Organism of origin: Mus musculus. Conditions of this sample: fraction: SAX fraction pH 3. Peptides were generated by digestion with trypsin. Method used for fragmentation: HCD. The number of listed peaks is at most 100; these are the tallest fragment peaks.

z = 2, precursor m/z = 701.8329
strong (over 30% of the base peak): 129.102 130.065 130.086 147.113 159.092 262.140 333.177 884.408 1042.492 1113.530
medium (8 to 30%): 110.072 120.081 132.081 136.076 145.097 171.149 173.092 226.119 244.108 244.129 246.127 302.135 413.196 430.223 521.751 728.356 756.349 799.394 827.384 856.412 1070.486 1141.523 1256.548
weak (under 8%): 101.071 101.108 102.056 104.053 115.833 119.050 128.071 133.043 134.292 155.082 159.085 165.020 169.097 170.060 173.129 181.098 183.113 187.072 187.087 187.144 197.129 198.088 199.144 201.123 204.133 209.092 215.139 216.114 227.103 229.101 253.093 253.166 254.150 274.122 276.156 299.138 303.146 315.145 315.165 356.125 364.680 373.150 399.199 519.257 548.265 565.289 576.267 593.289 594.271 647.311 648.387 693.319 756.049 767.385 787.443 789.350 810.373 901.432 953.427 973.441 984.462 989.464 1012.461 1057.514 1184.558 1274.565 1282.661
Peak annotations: {"imm. K": 101.108, "y1-H2O+": 129.102, "y1-NH3+": 130.086, "a1+": 133.043, "imm. Y": 136.076, "y1+": 147.113, "imm. W": 159.092, "internal AD": 187.072, "internal GW-CO": 216.114, "internal GW": 244.108, "y2-H2O+": 244.129, "a2+": 246.127, "y2+": 262.140, "b2+": 274.122, "internal AGW": 315.145, "y3-H2O+": 315.165, "y3+": 333.177, "internal WAD": 373.150, "b3-NH3+": 413.196, "b3+": 430.223, "y4+": 519.257, "a4+": 565.289, "b4+": 593.289, "y6+": 647.311, "p-NH3++": 693.319, "a5+": 728.356, "b5+": 756.349, "a6+": 799.394, "y7+": 810.373, "b6+": 827.384, "a7+": 856.412, "b7+": 884.408, "y8+": 973.441, "a8+": 1042.492, "b8+": 1070.486, "a9+": 1113.530, "b9+": 1141.523, "b10+": 1256.548}
Peptide candidates:
  C[Carbamidomethyl]LRYYAGWADK, probability 0.99
Formula: C64H91N17O17S
Theoretical neutral mass: 1401.6500 Da
Precursor error: +0.9 ppm
Share of listed intensity explained: 73%
Protein match: Aldehyde dehydrogenase, mitochondrial (Aldh2, P47738)
Species: Mus musculus
Order not shown by the fragments: C1-L2
Further peaks fit a co-eluting peptide: TAELSLDQFHDK (2+), giving b2+ 173.092, b3+ 302.135, y3+ 399.199, y6+ 789.350, y8+ 989.464